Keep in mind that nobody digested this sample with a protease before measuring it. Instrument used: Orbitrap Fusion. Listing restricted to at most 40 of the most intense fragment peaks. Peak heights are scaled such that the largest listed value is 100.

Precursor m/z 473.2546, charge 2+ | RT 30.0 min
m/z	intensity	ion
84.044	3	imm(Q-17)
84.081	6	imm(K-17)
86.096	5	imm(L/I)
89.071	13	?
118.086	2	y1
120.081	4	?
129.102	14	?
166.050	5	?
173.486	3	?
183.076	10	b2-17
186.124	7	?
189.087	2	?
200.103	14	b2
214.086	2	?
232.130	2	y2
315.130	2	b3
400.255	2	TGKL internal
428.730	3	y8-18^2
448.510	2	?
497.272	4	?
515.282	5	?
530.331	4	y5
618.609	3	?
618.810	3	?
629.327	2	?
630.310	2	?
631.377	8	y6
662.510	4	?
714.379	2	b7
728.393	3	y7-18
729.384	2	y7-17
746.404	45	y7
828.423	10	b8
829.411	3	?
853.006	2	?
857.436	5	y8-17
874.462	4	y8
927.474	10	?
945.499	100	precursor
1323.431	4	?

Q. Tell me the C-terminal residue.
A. Valine (V).

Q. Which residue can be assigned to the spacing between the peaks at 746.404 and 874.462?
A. Measured gap 128.058 versus residue mass 128.059: a match to glutamine (Q).

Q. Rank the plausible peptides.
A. AQDTGKLNV (confidence 99%)